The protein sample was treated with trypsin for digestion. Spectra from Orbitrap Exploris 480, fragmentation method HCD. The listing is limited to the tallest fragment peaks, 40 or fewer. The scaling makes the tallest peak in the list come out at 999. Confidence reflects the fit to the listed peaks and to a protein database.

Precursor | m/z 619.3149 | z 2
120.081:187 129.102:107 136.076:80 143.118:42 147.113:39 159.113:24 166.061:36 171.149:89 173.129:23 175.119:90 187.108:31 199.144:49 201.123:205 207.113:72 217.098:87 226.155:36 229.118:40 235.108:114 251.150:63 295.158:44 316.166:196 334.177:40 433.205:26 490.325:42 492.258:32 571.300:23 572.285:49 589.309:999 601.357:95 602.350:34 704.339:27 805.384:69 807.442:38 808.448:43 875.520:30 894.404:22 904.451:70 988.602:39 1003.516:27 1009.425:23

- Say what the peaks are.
  120.081 (immonium F); 136.076 (immonium Y); 159.113 (internal-SV-CO); 171.149 (internal-VV-CO); 173.129 (internal-VT-CO); 175.119 (y1); 187.108 (internal-SV); 199.144 (internal-VV); 201.123 (internal-VT); 207.113 (a2); 217.098 (b2-H2O); 235.108 (b2); 295.158 (y5(2+)); 316.166 (b3-H2O); 334.177 (b3); 492.258 (y4); 572.285 (y5-NH3); 589.309 (y5); 704.339 (y6); 805.384 (y7); 904.451 (y8); 1003.516 (y9)

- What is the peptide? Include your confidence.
  FSVVTDPPYGR [0.99]

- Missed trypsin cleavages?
  There are none.

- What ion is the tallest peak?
  Ion: y5. m/z: 589.309. Corresponds to the last 5 residues (PPYGR), charge 1+.

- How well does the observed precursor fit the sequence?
  A theoretical m/z of 619.3142 puts the error at +1.1 ppm.